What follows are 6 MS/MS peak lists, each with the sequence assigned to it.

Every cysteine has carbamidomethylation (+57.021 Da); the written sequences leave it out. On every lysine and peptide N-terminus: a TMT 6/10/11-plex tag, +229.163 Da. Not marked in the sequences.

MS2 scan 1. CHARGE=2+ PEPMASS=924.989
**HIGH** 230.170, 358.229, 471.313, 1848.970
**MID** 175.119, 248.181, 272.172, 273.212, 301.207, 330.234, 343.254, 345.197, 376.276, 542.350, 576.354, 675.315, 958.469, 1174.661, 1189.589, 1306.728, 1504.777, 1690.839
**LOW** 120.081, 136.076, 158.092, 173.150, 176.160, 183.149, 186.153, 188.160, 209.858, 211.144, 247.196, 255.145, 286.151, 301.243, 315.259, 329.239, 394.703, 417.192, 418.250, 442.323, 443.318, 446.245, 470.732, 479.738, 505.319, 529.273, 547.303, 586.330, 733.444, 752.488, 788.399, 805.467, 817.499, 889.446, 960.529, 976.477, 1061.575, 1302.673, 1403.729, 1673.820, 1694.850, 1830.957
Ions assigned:
y1: 175.119
y4: 547.303
y8: 960.529
y9: 1061.575
y10: 1174.661
y13: 1403.729
y14: 1504.777
b1: 345.197
b2: 446.245
b5: 675.315
b6: 788.399
b7: 889.446
b8: 976.477
b10: 1189.589
b11: 1302.673
y1-NH3: 158.092
y2-NH3: 286.151
y3-NH3: 417.192
b8-H2O: 958.469
a2: 418.250
p: 1848.970
intact tag: 230.170
Suggested sequence: DTGGDLTSVNILMQR
Confidence in the match: 99%
Precursor neutral mass: 1847.963 Da

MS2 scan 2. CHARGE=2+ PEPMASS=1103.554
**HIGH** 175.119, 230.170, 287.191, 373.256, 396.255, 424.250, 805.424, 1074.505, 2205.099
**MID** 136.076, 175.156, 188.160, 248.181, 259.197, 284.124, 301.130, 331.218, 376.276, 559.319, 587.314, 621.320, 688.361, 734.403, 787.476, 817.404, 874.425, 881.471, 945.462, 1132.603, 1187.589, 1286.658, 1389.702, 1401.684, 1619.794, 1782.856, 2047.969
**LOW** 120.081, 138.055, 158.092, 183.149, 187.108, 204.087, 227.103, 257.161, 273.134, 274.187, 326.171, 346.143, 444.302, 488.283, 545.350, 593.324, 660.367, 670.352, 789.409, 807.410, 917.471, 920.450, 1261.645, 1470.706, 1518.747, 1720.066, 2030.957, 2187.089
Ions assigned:
y1: 175.119
y2: 274.187
y3: 373.256
y4: 488.283
y7: 805.424
y8: 920.450
y10: 1132.603
y11: 1261.645
y13: 1389.702
y14: 1518.747
y15: 1619.794
y16: 1782.856
b1: 287.191
b2: 424.250
b3: 587.314
b4: 688.361
b5: 817.404
b6: 874.425
b7: 945.462
b8: 1074.505
b9: 1187.589
b10: 1286.658
b11: 1401.684
y1-NH3: 158.092
y2-NH3: 257.161
b4-H2O: 670.352
b12-H2O: 1470.706
a1: 259.197
a2: 396.255
a3: 559.319
a4: 660.367
a5: 789.409
a7: 917.471
int(SV): 187.108
int(HY-CO): 273.134
int(HY): 301.130
int(VMD): 346.143
imm. Y: 136.076
intact tag: 230.170
Suggested sequence: GHYTEGAELVDSVMDVVR
Confidence in the match: 99%
Precursor neutral mass: 2205.093 Da

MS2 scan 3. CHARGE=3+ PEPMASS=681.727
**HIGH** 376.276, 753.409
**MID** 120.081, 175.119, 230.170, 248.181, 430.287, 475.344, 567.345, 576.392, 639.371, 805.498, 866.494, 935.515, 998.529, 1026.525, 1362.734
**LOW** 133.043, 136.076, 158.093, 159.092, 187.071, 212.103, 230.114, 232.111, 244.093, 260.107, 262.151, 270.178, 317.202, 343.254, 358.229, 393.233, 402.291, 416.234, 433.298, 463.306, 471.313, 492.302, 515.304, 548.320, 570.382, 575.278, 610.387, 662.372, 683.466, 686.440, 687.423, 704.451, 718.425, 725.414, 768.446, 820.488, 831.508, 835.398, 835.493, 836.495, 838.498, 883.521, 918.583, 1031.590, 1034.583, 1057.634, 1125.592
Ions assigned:
y1: 376.276
y2: 475.344
y3: 576.392
y4: 704.451
y5: 805.498
y6: 918.583
b1: 317.202
b2: 430.287
b3: 567.345
b5: 753.409
b6: 866.494
b7: 1026.525
b8: 1125.592
y4-H2O: 686.440
y4-NH3: 687.423
a2: 402.291
a5: 725.414
a6: 838.498
a7: 998.529
int(DA): 187.071
int(TQ-H2O): 212.103
int(TQ): 230.114
int(CV-CO): 232.111
int(CV): 260.107
imm. C(cam): 133.043
intact tag: 230.170
Suggested sequence: SLHDALCVLTQTVK
Confidence in the match: 99%
Precursor neutral mass: 2042.159 Da

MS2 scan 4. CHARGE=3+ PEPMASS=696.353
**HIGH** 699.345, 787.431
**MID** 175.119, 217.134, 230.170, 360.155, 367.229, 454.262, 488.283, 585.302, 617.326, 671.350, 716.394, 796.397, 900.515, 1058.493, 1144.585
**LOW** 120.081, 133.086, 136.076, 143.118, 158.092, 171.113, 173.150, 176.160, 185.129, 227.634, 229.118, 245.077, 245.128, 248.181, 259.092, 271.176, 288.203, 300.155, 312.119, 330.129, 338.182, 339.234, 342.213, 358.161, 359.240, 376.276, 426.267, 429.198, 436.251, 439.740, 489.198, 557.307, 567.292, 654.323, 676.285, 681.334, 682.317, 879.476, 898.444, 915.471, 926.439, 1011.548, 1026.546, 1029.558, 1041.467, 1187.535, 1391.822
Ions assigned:
y1: 175.119
y2: 288.203
y3: 359.240
y4: 488.283
y5: 617.326
y6: 716.394
y7: 787.431
y8: 900.515
y9: 1029.558
y10: 1144.585
b1: 367.229
b2: 454.262
b2²⁺: 227.634
b3: 585.302
b4: 699.345
b5: 796.397
b7: 1058.493
b8: 1187.535
y1-NH3: 158.092
y2-NH3: 271.176
y3-NH3: 342.213
y9-H2O: 1011.548
b2-H2O: 436.251
b3-H2O: 567.292
b4-H2O: 681.334
b4-NH3: 682.317
b6-NH3: 926.439
b7-NH3: 1041.467
a1: 339.234
a2: 426.267
a3: 557.307
a4: 671.350
int(AV-CO): 143.118
int(AV): 171.113
int(IA): 185.129
int(PF-CO): 217.134
int(VE): 229.118
int(DE): 245.077
int(PF): 245.128
int(EE): 259.092
int(AVE): 300.155
int(EEA-H2O): 312.119
int(EEA): 330.129
int(DEI): 358.161
int(PFD): 360.155
int(DEIA): 429.198
int(PFDE): 489.198
imm. F: 120.081
intact tag: 230.170
Suggested sequence: HSMNPFDEIAVEEAIR
Confidence in the match: 99%
Precursor neutral mass: 2086.037 Da

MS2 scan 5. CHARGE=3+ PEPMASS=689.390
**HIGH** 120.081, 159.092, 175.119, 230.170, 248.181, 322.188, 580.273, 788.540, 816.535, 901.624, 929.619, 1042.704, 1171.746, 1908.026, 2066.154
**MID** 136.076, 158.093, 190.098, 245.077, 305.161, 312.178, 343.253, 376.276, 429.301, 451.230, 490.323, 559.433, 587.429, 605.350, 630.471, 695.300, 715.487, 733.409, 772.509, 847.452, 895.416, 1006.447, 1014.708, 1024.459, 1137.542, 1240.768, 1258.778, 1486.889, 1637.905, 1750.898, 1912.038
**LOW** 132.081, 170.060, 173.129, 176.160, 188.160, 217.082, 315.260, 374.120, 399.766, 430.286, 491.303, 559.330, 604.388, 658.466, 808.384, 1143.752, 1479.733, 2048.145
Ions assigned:
y1: 175.119
y2: 322.188
y3: 451.230
y4: 580.273
y5: 695.300
y6: 808.384
y7: 895.416
y8: 1024.459
y9: 1137.542
y13: 1479.733
b1: 587.429
b2: 658.466
b3: 715.487
b4: 816.535
b5: 929.619
b6: 1042.704
b7: 1171.746
b8: 1258.778
b10: 1486.889
y1-NH3: 158.093
y2-NH3: 305.161
y8-H2O: 1006.447
b4-H2O²⁺: 399.766
b8-H2O: 1240.768
a1: 559.433
a2: 630.471
a4: 788.540
a5: 901.624
a6: 1014.708
a7: 1143.752
p: 2066.154
int(ES): 217.082
int(DE): 245.077
int(DEE): 374.120
imm. F: 120.081
intact tag: 230.170
Suggested sequence: KAGTLIESIDEEFR
Confidence in the match: 99%
Precursor neutral mass: 2065.148 Da

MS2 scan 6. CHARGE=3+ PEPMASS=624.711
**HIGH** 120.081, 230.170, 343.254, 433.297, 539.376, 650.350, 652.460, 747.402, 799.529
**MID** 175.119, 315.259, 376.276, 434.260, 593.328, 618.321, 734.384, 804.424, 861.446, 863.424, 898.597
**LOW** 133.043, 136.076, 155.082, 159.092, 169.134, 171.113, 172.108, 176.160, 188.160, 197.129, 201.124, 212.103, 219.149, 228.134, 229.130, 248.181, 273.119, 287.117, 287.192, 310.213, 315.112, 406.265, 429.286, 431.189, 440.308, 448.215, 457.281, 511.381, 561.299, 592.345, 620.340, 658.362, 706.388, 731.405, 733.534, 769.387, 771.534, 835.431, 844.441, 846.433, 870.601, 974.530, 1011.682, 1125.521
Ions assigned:
y1: 376.276
y2: 433.297
y3: 593.328
y4: 650.350
y5: 747.402
y6: 804.424
y7: 861.446
y8: 974.530
b1: 343.254
b2: 440.308
b3: 539.376
b4: 652.460
b5: 799.529
b6: 898.597
b7: 1011.682
a1: 315.259
a3: 511.381
a5: 771.534
a6: 870.601
int(GP): 155.082
int(PV-CO): 169.134
int(LG): 171.113
int(PV): 197.129
int(GGP): 212.103
int(LGG): 228.134
int(PVI): 310.213
int(PGC): 315.112
int(PVIF): 457.281
imm. F: 120.081
imm. C(cam): 133.043
intact tag: 230.170
Suggested sequence: LPVIFVLGGPGCGK
Confidence in the match: 99%
Precursor neutral mass: 1871.111 Da

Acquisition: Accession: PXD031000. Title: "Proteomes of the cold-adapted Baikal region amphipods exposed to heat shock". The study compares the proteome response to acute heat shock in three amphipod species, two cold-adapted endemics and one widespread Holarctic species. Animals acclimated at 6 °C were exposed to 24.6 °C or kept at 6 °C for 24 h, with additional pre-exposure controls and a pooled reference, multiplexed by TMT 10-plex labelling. Whole animals (pooled for small species); reduction with TCEP, alkylation with IAA, trypsin digestion and TMT 10-plex labelling on SP3 beads; nano-UPLC C18 150-min gradient, chip-based ESI, Q Exactive HCD. Enzymatic digestion was performed using trypsin. Acquisition was done on Q Exactive. Where isotope peaks gave a fragment's charge, it was converted to its singly charged m/z.